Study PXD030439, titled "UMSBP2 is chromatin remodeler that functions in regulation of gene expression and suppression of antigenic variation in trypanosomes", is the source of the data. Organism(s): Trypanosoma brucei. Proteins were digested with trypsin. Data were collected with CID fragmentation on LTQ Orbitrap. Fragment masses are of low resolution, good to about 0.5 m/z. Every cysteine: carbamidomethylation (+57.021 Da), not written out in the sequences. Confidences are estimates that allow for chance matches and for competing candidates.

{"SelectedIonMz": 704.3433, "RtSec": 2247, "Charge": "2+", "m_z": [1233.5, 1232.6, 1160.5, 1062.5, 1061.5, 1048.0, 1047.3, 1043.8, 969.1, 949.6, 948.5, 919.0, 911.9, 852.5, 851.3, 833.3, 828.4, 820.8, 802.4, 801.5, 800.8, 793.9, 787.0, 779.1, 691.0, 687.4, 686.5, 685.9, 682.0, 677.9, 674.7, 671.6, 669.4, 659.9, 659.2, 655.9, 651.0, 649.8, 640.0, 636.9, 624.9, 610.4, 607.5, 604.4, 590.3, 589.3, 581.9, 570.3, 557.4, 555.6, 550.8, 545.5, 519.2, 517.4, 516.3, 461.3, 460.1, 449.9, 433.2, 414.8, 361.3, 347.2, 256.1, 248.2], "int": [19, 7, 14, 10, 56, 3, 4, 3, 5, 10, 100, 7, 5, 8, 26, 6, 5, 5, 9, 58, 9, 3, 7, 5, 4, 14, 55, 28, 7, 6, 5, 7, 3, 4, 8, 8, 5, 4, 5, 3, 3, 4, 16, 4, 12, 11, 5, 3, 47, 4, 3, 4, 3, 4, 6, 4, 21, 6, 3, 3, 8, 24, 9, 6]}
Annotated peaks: {"361.3": "y2", "557.4": "y4", "686.5": "y5", "801.5": "y6", "948.5": "y7", "1061.5": "y8", "1160.5": "y9", "248.2": "b2", "347.2": "b3", "607.5": "b5", "851.3": "b7", "1233.5": "b10", "669.4": "y5-NH3", "589.3": "b5-H2O", "833.3": "b7-H2O", "460.1": "b4 or y3", "687.4": "y5 isotope", "802.4": "y6 isotope", "852.5": "b7 isotope", "949.6": "y7 isotope", "1062.5": "y8 isotope"}
Best hit: SCVLFDEPVWR
Certainty: 99%
PTMs: only the fixed ones
Precursor error: +4.8 ppm
Share of listed intensity explained: 68%
Source protein: Protein transport protein Sec13, putative (Tb10.61.2630, Q388I4)
Species: Trypanosoma brucei
Order taken from the database: S1-C2, P8-V9